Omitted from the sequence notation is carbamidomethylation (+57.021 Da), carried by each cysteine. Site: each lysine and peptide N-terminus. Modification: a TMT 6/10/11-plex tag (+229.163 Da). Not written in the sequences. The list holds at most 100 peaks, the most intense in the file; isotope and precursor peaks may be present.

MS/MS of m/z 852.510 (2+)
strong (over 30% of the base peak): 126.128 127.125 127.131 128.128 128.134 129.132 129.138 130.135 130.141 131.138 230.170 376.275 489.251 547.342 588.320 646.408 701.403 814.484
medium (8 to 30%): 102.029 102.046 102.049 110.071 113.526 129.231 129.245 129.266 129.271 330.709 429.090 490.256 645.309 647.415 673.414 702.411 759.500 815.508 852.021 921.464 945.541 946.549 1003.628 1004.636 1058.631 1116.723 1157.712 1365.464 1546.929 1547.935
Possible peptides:
1. GSDVIIMLVGNK (very strong, 99%)
Formula: C70[13C]8H136N16[15N]2O21S; Calculated monoisotopic mass: 1703.0057 Da; Observed mass: 1703.005 Da
Peaks accounted for:
| m/z | ion |
|---|---|
| 230.170 | tag ion |
| 128.134 | tag reporter |
| 130.135 | tag reporter |
| 128.128 | tag reporter |
| 130.141 | tag reporter |
| 127.125 | tag reporter |
| 131.138 | tag reporter |
| 489.251 | b3+ |
| 127.131 | tag reporter |
| 129.132 | tag reporter |
| 126.128 | tag reporter |
| 129.138 | tag reporter |
| 814.484 | b6+ |
| 547.342 | y3+ |
| 646.408 | y4+ |
| 701.403 | b5+ |
| 376.275 | y1+ |
| 588.320 | b4+ |
| 759.500 | y5+ |
| 945.541 | b7+ |
| 946.549 | b7+ isotope |
| 1058.631 | b8+ |
| 490.256 | b3+ isotope |
| 673.414 | a5+ |
| 1116.723 | y8+ |
| 1003.628 | y7+ |
| 1004.636 | y7+ isotope |
| 702.411 | b5+ isotope |
| 647.415 | y4+ isotope |

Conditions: The sample was taken from Rattus norvegicus. The study asks how glucose stimulation changes protein phosphorylation and kinase activity over time in insulin-secreting rat beta-cells. INS-1E cells were exposed to high glucose (16.7 mM) or kept at low glucose (2.5 mM) for 5, 30 and 60 min. Samples were TMT10plex-multiplexed, so each run holds several conditions, and both phospho-enriched and non-enriched fractions were analysed. Sample details: strain: INS-1E; material: cell lysate; medium: Krebs-Ringer bicarbonate HEPES buffer; multiplexed conditions: high glucose 16.7 mM and low glucose 2.5 mM at 5, 30 and 60 min. Enzyme: trypsin. Spectra from LTQ Orbitrap Elite.